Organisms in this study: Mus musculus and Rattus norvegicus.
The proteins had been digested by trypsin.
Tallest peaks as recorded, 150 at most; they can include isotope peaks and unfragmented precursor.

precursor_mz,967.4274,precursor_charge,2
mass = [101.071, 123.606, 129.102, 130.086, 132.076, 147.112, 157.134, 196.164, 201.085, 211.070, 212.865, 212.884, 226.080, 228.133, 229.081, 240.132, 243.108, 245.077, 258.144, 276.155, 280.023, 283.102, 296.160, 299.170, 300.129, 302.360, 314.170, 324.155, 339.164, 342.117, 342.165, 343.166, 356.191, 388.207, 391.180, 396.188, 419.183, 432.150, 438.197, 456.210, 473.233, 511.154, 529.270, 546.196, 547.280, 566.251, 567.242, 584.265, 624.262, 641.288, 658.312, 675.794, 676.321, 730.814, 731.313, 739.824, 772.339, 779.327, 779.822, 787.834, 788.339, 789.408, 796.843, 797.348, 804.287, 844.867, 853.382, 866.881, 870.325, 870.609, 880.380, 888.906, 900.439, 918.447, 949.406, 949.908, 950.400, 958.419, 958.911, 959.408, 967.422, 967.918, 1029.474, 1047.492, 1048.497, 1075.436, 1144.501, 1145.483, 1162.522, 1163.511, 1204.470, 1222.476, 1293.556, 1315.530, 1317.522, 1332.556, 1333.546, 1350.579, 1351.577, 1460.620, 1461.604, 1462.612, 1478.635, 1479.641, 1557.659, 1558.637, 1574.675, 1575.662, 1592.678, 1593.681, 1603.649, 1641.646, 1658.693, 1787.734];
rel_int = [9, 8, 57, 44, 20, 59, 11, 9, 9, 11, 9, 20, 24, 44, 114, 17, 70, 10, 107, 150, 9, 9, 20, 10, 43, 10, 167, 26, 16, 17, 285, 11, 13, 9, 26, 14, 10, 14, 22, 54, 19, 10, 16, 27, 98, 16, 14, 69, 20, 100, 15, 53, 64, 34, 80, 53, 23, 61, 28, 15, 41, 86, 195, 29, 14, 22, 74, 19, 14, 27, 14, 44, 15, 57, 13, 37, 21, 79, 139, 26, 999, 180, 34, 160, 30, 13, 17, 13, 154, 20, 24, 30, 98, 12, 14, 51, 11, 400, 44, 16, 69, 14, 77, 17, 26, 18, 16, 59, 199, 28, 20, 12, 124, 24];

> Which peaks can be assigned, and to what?
* 101.071 = immonium Q
* 129.102 = y1-H2O
* 130.086 = y1-NH3
* 147.112 = y1
* 201.085 = a2
* 211.070 = b2-H2O
* 228.133 = int. IN
* 229.081 = b2
* 243.108 = int. NQ
* 245.077 = int. DE
* 258.144 = y2-H2O
* 276.155 = y2
* 299.170 = int. AIN
* 300.129 = int. NQG
* 314.170 = a3
* 324.155 = b3-H2O
* 342.165 = b3
* 343.166 = b3+i
* 356.191 = int. INQ
* 391.180 = y3
* 432.150 = int. QGMD
* 438.197 = b4-H2O
* 456.210 = b4
* 529.270 = y4-H2O
* 547.280 = y4
* 566.251 = b5-H2O
* 567.242 = b5-NH3
* 584.265 = b5
* 624.262 = b6-NH3
* 641.288 = b6
* 658.312 = y5-H2O
* 675.794 = y11²⁺
* 676.321 = y5
* 730.814 = y12-H2O²⁺
* 731.313 = y12-NH3²⁺
* 739.824 = y12²⁺
* 787.834 = y13-H2O²⁺
* 788.339 = y13-NH3²⁺
* 789.408 = y6
* 796.843 = y13²⁺
* 797.348 = y13²⁺+i
* 844.867 = y14-NH3²⁺
* 853.382 = y14²⁺
* 870.325 = b8-NH3
* 888.906 = y15²⁺
* 900.439 = y7-H2O
* 918.447 = y7
* 958.419 = precursor-H2O²⁺
* 958.911 = precursor-NH3²⁺
* 959.408 = precursor-NH3²⁺+i
* 967.422 = precursor²⁺
* 967.918 = precursor²⁺+i
* 1029.474 = y8-H2O
* 1047.492 = y8
* 1048.497 = y8+i
* 1144.501 = y9-H2O
* 1162.522 = y9
* 1163.511 = y9+i
* 1293.556 = y10
* 1332.556 = y11-H2O
* 1333.546 = y11-H2O+i
* 1350.579 = y11
* 1351.577 = y11+i
* 1460.620 = y12-H2O
* 1461.604 = y12-NH3
* 1462.612 = y12-NH3+i
* 1478.635 = y12
* 1479.641 = y12+i
* 1574.675 = y13-H2O
* 1575.662 = y13-NH3
* 1592.678 = y13
* 1593.681 = y13+i
* 1658.693 = b14
* 1787.734 = b15

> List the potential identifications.
[Formyl]-EAINQGMDEELERDEK
Conf.: 90%